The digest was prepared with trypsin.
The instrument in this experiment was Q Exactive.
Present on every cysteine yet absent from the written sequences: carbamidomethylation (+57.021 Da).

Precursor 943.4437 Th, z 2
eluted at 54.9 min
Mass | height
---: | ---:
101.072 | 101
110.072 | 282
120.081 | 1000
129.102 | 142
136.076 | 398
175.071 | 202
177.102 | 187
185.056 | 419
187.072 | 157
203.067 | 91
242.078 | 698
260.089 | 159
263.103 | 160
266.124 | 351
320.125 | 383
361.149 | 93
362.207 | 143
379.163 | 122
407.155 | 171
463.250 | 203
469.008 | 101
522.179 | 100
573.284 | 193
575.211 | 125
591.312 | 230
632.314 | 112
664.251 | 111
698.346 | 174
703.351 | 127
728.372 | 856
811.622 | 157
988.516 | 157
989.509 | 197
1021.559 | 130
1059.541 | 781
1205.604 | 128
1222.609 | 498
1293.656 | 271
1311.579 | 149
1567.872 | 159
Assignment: DSGFDAAYAFIHQTSQK, 0.99
Molecular formula: C84H120N22O28
Calculated mass: 1884.8642 Da
Precursor mass error: +4.6 ppm
Intensity explained: 83%
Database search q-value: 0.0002
Protein: Uncharacterized protein (TPE_2681, S6A280)
Residues: 294-310
Peak labels:
Q immonium: 101.072
H immonium: 110.072
F immonium: 120.081
y(1)-H2O: 129.102
Y immonium: 136.076
a(2): 175.071
b(2)-H2O: 185.056
internal DA: 187.072
b(2): 203.067
b(3)-H2O: 242.078
b(3): 260.089
internal FD: 263.103
internal HQ: 266.124
internal GFD: 320.125
y(3): 362.207
a(4): 379.163
b(4): 407.155
y(4): 463.250
b(5): 522.179
b(6)-H2O: 575.211
y(5): 591.312
b(7): 664.251
y(6): 728.372
y(8): 988.516
y(9): 1059.541
y(10)-NH3: 1205.604
y(10): 1222.609
y(11): 1293.656